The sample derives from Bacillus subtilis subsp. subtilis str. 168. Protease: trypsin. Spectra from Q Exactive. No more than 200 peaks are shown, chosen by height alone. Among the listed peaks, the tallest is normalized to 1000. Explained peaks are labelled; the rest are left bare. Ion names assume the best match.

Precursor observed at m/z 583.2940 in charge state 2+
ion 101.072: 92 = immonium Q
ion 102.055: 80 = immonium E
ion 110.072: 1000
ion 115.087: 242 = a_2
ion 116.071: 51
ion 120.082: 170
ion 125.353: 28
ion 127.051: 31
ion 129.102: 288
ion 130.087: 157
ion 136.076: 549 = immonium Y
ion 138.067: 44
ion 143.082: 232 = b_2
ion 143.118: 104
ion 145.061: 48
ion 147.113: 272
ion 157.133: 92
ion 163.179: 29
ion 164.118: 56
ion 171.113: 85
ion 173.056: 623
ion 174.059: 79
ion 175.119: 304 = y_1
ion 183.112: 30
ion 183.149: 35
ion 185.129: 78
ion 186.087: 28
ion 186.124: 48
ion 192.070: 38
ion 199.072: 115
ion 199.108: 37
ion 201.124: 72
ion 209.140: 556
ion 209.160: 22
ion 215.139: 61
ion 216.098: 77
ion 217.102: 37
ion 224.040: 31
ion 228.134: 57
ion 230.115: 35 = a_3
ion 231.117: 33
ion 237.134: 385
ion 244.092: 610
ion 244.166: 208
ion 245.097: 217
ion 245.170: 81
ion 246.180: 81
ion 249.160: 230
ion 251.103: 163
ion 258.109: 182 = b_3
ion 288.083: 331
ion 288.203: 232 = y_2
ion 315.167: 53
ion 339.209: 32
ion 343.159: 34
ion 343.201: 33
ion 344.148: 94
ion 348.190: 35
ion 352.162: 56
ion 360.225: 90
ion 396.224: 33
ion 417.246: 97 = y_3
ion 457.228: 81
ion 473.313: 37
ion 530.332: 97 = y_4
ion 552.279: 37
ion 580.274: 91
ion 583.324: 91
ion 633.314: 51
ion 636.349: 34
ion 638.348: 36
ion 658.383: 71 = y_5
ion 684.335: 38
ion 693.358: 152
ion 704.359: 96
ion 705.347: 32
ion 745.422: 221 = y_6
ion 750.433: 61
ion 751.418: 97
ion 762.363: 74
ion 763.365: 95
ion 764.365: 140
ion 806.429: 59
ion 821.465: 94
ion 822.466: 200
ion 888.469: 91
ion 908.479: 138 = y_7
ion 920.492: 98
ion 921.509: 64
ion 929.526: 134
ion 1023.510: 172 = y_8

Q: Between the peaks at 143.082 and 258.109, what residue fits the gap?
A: The spacing comes out at 115.027. That corresponds to aspartate (D), residue mass 115.027.

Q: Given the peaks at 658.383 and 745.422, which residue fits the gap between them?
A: The residue mass of serine (S) is 87.032, which matches the gap of 87.039.

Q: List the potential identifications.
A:
#1 AADYSQIELR [confident]

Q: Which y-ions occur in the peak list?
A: y1, y2, y3, y4, y5, y6, y7 and y8.

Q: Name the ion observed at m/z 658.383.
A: The signal at m/z 658.383 is annotated y_5: the last 5 residues (QIELR), charge 1+.

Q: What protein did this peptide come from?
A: DNA polymerase I (polA, O34996), residues 655 to 664.